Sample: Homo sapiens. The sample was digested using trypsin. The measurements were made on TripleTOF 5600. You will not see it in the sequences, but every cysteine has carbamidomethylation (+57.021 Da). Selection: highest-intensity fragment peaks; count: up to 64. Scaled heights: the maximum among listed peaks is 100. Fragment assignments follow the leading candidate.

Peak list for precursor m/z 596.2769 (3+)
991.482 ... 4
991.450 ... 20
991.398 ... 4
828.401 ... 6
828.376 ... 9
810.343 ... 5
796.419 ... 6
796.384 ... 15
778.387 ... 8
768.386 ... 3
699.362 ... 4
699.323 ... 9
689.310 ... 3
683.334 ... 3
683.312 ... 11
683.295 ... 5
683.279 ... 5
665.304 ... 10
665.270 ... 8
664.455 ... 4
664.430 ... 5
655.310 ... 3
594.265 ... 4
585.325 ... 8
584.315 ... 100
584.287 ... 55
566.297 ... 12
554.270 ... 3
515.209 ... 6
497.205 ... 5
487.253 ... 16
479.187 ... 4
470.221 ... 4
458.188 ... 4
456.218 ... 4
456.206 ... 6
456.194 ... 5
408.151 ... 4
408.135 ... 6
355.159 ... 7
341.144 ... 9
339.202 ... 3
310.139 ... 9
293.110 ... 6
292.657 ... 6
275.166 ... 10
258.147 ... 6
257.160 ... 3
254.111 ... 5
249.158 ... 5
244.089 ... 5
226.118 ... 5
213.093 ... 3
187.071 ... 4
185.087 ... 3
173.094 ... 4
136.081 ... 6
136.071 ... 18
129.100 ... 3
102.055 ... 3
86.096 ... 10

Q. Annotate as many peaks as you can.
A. 275.166 y2 +QK | 487.253 y4 +PD | 584.315 y5 +P | 292.657 y5++ | 699.323 y6 +D | 828.376 y7 +E | 991.450 y8 +Y | 458.188 b5 | 515.209 b6 +G | 683.295 b8 +PA | 796.384 b9 +L | 257.160 y2-H2O | 258.147 y2-NH3 | 470.221 y4-NH3 | 566.297 y5-H2O | 254.111 b3-H2O | 497.205 b6-H2O | 778.387 b9-H2O | 102.055 a1 | 173.094 a2 | 655.310 a8 | 768.386 a9 | 187.071 internal GE | 226.118 internal GPA | 310.139 internal DPP | 339.202 internal GPAL | 341.144 internal PDQ | 355.159 internal EGPA | 689.310 internal PALYED | 86.096 imm L/I

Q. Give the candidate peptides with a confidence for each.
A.
#1 EAAGEGPALYEDPPDQK (99%)

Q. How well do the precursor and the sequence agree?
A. Calculation gives m/z 596.2759, hence an error of +1.8 ppm.